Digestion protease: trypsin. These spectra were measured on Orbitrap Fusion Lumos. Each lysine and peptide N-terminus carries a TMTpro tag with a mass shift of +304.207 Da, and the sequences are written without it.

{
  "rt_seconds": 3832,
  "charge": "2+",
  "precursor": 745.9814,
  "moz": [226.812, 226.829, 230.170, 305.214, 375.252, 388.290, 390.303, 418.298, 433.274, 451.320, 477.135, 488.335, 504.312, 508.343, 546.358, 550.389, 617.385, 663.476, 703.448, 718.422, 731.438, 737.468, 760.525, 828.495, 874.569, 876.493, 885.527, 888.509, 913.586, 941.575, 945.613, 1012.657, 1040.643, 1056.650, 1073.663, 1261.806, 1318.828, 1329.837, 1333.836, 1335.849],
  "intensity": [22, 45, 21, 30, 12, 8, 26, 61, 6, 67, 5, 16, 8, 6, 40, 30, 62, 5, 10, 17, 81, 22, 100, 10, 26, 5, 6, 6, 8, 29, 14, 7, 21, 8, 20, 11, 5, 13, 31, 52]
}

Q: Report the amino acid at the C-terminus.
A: Lysine, K.

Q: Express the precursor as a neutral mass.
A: A neutral mass of 1489.948 Da follows from (m/z − 1.00728) × 2.

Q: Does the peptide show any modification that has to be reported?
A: No, none.

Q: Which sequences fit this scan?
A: IQANPLVK (confidence 99%)

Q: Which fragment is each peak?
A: 305.214: intact tag, 390.303: a1, 418.298: b1, 451.320: y1, 546.358: b2, 550.389: y2, 663.476: y3, 703.448: a4, 731.438: b4, 737.468: precursor-NH3++, 760.525: y4, 828.495: b5, 874.569: y5, 913.586: a6, 941.575: b6, 945.613: y6, 1040.643: b7, 1073.663: y7

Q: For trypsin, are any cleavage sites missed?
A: None.